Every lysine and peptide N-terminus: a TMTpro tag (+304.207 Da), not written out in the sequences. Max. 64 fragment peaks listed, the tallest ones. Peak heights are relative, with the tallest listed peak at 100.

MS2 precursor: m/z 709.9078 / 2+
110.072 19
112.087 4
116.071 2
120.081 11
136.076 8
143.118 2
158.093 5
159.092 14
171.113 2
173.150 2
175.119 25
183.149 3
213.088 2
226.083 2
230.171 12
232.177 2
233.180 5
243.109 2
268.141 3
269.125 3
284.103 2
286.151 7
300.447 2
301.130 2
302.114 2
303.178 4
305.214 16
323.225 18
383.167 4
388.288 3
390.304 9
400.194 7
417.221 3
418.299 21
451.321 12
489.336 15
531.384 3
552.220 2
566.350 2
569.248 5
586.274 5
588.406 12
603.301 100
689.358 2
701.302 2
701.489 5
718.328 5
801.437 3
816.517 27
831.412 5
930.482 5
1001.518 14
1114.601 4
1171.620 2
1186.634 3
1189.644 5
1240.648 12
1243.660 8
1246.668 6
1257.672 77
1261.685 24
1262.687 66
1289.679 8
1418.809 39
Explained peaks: 175.12 y1, 303.18 y2, 417.22 y3, 603.30 y4, 718.33 y5, 831.41 y6, 930.48 y7, 1001.52 y8, 418.30 b1, 489.34 b2, 588.41 b3, 701.49 b4, 816.52 b5, 158.09 y1-NH3, 286.15 y2-NH3, 400.19 y3-NH3, 586.27 y4-NH3, 701.30 y5-NH3, 390.30 a1, 1418.81 prec, 143.12 internal AV-CO, 171.11 internal AV, 243.11 internal NQ, 301.13 internal WN, 302.11 internal DW, 112.09 immonium R-NH3, 159.09 immonium W, 305.21 intact tag
ID: LAVLDWNQR 0.99
Modified residues: only the fixed ones; Formula: C58[13C]7H104N16[15N]2O17; Monoisotopic mass: 1417.8002 Da; Precursor error: +0.6 ppm; Share of listed intensity explained: 51%; Cleavages seen: 8 of 8; From protein: Thialysine N-epsilon-acetyltransferase (SAT2, Q96F10); Protein positions: 127-135; Observed mass: 1417.801 Da; Residues the ladder does not order: none

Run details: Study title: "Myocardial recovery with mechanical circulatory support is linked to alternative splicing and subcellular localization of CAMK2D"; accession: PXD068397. Organism(s): Homo sapiens. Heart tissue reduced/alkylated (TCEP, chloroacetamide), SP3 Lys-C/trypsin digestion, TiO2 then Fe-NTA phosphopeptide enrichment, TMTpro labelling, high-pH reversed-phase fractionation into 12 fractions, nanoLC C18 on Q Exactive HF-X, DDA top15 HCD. Proteins were cut into peptides with trypsin. Run on Q Exactive HF-X. Note that fragments of known charge are reported as if singly charged.